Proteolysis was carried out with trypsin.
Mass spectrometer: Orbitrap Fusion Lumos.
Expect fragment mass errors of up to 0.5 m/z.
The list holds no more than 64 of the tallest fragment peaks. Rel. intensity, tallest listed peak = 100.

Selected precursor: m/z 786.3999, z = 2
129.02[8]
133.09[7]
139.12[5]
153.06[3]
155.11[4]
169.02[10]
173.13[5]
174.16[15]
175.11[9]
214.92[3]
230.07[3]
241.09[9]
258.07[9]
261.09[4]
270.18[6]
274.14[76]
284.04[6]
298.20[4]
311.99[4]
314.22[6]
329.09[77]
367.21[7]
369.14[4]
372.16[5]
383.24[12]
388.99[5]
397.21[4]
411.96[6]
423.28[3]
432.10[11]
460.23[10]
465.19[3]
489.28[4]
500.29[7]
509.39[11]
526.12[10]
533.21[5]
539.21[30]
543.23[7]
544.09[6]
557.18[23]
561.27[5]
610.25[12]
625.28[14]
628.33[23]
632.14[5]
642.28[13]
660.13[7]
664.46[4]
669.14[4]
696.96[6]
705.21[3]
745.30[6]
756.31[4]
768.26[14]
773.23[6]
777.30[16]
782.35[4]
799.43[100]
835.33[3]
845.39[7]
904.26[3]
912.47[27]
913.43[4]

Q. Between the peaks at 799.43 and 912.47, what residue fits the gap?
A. Subtraction gives 113.04, which matches the residue mass of leucine or isoleucine (L/I) (113.08).

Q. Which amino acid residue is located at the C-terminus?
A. That is arginine (R).

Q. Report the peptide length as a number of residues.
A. Its length is 14 residues.

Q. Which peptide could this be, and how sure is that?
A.
1. C[Carbamidomethyl]PAMTVLPAEIDVR, probability 0.99

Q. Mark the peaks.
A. y1 = 175.11 | y2 = 274.14 | y7 = 799.43 | y8 = 912.47 | b2 = 258.07 | b3 = 329.09 | b4 = 460.23 | b5 = 561.27 | y3-NH3 = 372.16 | y7-NH3 = 782.35 | b2-NH3 = 241.09 | b5-H2O = 543.23 | b6-H2O = 642.28 | a1 = 133.09 | a2 = 230.07 | a4 = 432.10 | a5 = 533.21 | a7 = 745.30 | precursor-H2O++ = 777.30

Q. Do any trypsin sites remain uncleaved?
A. The peptide contains none.

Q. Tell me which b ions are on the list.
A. b2, b3, b4 and b5.